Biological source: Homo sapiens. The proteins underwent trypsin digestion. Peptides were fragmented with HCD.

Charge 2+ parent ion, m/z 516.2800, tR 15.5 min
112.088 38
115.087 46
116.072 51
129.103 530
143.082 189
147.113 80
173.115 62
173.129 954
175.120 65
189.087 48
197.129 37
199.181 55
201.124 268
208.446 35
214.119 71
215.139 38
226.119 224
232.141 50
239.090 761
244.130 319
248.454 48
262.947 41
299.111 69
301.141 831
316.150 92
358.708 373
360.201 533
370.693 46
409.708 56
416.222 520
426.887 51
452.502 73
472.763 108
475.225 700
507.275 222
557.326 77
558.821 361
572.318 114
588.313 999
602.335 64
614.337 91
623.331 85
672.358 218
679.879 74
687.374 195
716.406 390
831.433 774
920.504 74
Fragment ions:
175.120 y1 +R
232.141 y2 +G
360.201 y3 +Q
475.225 y4 +D
588.313 y5 +L
716.406 y6 +K
358.708 y6(2+)
831.433 y7 +D
416.222 y7(2+)
472.763 y8(2+) +L
201.124 b2 +SL
316.150 b3 +D
557.326 b5 +KL
672.358 b6 +D
173.129 a2
507.275 prec-H2O(2+)
244.130 internal-DK
112.088 imm. R-NH3
Best candidate: SLDKLDQGR [99%]
Formula: C42H74N14O16 | Precursor mass error: +4.6 ppm | Cleavages seen: 8 of 8 | Organism: Homo sapiens | Residues the ladder does not order: none